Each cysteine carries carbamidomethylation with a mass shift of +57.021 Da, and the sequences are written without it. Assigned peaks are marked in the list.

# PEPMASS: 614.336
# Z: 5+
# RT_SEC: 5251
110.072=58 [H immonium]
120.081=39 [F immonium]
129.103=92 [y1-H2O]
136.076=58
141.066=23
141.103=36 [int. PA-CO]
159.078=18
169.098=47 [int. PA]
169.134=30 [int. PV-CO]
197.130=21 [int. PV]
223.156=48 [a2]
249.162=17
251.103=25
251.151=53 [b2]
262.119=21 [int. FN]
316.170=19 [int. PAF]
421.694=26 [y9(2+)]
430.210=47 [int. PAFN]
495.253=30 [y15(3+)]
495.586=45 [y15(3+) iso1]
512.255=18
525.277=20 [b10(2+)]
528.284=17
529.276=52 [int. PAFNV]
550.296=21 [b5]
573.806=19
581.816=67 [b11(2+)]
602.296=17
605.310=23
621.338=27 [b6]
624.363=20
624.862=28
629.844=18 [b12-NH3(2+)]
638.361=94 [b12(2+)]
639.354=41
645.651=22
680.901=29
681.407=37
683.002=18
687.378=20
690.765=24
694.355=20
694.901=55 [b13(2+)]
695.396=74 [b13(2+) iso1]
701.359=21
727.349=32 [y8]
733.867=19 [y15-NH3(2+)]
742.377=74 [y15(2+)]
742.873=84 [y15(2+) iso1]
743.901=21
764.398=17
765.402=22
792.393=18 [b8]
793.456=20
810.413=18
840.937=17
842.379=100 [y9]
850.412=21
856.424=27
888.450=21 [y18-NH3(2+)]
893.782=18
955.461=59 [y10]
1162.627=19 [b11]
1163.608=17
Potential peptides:
1. HIADLAGNKELILPVPAFNVIN[Deamidated]GGSHAGNK (0.90)
Modifications: deamidation on N22 | Formula: C137H219N39O41 | Bond coverage: 12 of 29 | Neutral mass: 3066.644 Da

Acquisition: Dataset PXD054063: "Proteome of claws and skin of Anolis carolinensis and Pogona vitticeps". The study covers Anolis carolinensis and Pogona vitticeps. Sample details: material: back skin. For digestion, trypsin was used. Measured on Orbitrap Exploris 480 (HCD).